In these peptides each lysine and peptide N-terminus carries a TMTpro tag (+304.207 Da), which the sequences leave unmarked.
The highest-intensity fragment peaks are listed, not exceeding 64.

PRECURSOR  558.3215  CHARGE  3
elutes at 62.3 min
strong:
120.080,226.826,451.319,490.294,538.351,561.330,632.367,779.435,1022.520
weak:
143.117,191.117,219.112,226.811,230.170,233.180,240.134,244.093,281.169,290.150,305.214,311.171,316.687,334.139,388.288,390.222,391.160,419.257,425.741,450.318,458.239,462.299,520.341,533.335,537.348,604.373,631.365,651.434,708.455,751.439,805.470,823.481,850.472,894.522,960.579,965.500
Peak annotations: 120.080 imm. F, 191.117 internal AF-CO, 219.112 internal AF, 244.093 internal ADG, 290.150 internal AAF, 305.214 cleaved tag, 334.139 internal FAD, 391.160 internal FADG, 419.257 b_1, 451.319 y_1, 462.299 a_2, 490.294 b_2, 520.341 y_2-H2O, 533.335 a_3, 538.351 y_2, 561.330 b_3, 604.373 a_4, 632.367 b_4, 651.434 y_3, 708.455 y_4, 751.439 a_5, 779.435 b_5, 805.470 y_5-H2O, 823.481 y_5, 850.472 b_6, 894.522 y_6, 965.500 b_7, 1022.520 b_8
Proposed sequence: NAAAFADGISK
How sure: 0.99
Modified residues: only the fixed ones; Elemental formula: C62[13C]14H123N15[15N]4O22; Explained intensity: 88%; Backbone bonds with an ion: 10 of 10; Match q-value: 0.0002; Protein: VWFA domain-containing protein (Bd2368, Q6MKM0); Protein positions: 74-84; Precursor neutral mass: 1671.943 Da; Order taken from the database: none

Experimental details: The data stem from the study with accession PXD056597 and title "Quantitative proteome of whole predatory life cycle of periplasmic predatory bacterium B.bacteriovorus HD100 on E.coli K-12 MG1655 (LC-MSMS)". This sample is of Bdellovibrio bacteriovorus HD100 origin. The sample: strain: HD100 and K-12 MG1655; material: cell pellet; genotype: wild type; medium: Ca/HEPES buffer. Digestion protease: trypsin. The mass spectrometer was Orbitrap Fusion Lumos.